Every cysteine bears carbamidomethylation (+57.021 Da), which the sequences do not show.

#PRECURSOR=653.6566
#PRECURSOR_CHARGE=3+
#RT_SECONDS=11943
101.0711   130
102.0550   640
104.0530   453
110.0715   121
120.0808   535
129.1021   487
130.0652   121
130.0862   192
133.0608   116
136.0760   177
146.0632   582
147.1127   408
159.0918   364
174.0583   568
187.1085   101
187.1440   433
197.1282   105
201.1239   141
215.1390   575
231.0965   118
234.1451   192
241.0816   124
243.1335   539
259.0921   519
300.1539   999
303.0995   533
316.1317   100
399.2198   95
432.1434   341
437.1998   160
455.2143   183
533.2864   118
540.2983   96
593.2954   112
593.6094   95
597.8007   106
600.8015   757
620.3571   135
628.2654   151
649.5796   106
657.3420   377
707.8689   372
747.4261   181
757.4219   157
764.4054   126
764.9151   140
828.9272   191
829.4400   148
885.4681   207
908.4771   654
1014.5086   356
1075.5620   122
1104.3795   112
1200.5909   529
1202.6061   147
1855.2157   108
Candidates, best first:
- [+42.0106]-MEELTIWEQHTATLSK - confident, 99%
PTMs: acetylation on the N-terminus
Monoisotopic mass: 1957.9455 Da
Explained intensity: 69%
Measured neutral mass: 1957.948 Da
Order not shown by the fragments: T11-L14
Labelled peaks: 101.0711 = immonium Q | 102.0550 = immonium E | 104.0530 = immonium M | 110.0715 = immonium H | 129.1021 = y1-H2O | 130.0862 = y1-NH3 | 146.0632 = a1 | 147.1127 = y1 | 159.0918 = immonium W | 174.0583 = b1 | 187.1440 = internal LT-CO | 197.1282 = internal LT-H2O | 201.1239 = internal LS | 215.1390 = internal LT | 231.0965 = internal EE-CO | 234.1451 = y2 | 241.0816 = internal EE-H2O | 243.1335 = internal EL | 259.0921 = internal EE | 303.0995 = b2 | 432.1434 = b3 | 600.8015 = y10++ | 620.3571 = y6 | 628.2654 = b5-H2O | 657.3420 = y11++ | 707.8689 = y12++ | 757.4219 = y7 | 764.4054 = y13++ | 828.9272 = y14++ | 885.4681 = y8 | 1014.5086 = y9 | 1200.5909 = y10

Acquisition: Sample: Homo sapiens. Sample details: method: Q Exactive, LC-MS/MS. The digestion used trypsin. Fragmentation mode: HCD.